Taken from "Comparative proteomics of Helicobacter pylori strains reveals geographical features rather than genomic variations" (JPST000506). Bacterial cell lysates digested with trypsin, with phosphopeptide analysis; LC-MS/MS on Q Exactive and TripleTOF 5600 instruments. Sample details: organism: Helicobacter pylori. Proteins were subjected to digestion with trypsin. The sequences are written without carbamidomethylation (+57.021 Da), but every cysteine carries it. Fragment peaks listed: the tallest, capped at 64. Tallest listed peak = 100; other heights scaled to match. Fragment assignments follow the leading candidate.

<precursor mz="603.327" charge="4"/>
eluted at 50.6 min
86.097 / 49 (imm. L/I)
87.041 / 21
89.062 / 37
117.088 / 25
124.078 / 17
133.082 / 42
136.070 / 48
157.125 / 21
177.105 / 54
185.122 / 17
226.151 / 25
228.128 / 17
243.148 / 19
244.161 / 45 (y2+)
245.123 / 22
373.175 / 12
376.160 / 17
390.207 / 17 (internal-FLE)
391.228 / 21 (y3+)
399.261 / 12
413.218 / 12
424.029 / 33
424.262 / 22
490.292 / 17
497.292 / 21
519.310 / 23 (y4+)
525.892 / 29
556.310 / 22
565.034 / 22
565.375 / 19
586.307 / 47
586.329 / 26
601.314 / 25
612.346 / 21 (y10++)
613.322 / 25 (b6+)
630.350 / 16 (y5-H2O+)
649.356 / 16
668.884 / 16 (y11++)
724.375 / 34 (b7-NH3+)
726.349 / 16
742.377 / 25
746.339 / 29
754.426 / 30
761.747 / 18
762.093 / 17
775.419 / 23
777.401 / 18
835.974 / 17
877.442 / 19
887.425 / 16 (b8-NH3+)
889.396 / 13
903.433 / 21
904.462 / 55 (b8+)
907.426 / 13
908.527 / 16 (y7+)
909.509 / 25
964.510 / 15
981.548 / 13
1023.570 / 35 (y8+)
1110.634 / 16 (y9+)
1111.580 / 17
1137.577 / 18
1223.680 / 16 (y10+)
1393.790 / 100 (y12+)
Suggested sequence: GALNKEQYLGLLSDFLEKFPK 99%
Modifications: none | Elemental formula: C113H176N26O32 | Backbone bonds with an ion: 11 of 20 | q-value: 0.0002 | Stretches of unproven order: G1-E6, Q7-Y8, F15-E17, P20-K21